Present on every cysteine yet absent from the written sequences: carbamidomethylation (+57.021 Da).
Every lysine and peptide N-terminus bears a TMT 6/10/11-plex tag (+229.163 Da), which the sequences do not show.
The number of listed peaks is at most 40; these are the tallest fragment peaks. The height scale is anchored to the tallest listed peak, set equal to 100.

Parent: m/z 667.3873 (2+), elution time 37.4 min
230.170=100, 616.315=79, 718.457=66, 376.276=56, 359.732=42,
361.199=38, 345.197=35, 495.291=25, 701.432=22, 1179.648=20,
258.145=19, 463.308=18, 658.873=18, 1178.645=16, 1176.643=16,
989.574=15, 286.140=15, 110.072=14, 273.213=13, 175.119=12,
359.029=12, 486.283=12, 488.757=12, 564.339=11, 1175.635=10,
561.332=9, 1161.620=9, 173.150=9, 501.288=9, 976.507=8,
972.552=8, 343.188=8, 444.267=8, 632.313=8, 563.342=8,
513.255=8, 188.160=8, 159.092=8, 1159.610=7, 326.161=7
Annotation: 376.276 -> y1 | 718.457 -> y3 | 989.574 -> y6 | 495.291 -> y6²⁺ | 345.197 -> b1 | 444.267 -> b2 | 501.288 -> b3 | 616.315 -> b4 | 701.432 -> y3-NH3 | 972.552 -> y6-NH3 | 486.283 -> y6-H2O²⁺ | 658.873 -> precursor-NH3²⁺ | 343.188 -> int. WR | 159.092 -> imm W | 230.170 -> intact tag
Assignment: DVGDWRK (near certain)
Error: +3.3 ppm
Explained intensity: 57%
Bonds covered: 5 of 6
Measured neutral mass: 1332.760 Da

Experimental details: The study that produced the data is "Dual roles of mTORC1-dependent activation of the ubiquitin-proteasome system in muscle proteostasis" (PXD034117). Species sampled: Mus musculus. Peptides were produced with trypsin as the protease. MS/MS acquired on Q Exactive HF.